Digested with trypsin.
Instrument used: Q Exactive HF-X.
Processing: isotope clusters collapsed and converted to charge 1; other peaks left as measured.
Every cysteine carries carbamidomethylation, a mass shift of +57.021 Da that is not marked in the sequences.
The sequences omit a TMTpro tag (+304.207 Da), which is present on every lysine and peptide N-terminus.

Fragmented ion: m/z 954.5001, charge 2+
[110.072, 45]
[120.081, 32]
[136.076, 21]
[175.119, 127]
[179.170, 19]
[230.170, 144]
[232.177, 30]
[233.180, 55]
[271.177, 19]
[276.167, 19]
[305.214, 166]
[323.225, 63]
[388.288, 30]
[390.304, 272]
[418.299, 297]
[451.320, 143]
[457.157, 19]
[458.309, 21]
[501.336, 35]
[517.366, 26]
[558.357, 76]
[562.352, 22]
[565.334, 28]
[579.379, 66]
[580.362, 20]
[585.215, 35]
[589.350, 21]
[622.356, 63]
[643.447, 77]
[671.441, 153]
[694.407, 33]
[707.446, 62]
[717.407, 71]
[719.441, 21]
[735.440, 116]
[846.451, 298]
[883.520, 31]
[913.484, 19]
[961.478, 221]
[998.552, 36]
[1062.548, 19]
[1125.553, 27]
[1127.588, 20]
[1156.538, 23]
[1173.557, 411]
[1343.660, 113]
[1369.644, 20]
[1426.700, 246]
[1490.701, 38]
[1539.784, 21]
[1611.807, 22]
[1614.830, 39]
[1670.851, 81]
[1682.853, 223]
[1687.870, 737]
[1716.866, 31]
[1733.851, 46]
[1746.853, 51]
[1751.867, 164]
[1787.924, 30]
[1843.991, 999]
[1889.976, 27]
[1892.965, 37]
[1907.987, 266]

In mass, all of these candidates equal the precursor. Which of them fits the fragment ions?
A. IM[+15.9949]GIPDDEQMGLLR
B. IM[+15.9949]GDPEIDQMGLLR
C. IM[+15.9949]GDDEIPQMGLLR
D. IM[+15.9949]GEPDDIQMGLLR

A fits best.

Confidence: confident, 99%
Peak identities: [(175.119, "y1"), (271.177, "y2-NH3"), (305.214, "whole tag"), (390.304, "a1"), (418.299, "b1"), (457.157, "int. PDDE"), (458.309, "y4"), (501.336, "b2-CH4SO"), (558.357, "b3-CH4SO"), (565.334, "b2"), (585.215, "int. PDDEQ"), (589.350, "y5"), (622.356, "b3"), (671.441, "b4-CH4SO"), (707.446, "a4"), (717.407, "y6"), (735.440, "b4"), (846.451, "y7"), (883.520, "b6-CH4SO"), (961.478, "y8"), (998.552, "b7-CH4SO"), (1062.548, "b7"), (1127.588, "b8-CH4SO"), (1156.538, "y10-NH3"), (1173.557, "y10"), (1343.660, "y12"), (1426.700, "y13-CH4SO"), (1490.701, "y13"), (1716.866, "b13-NH3"), (1907.987, "prec")]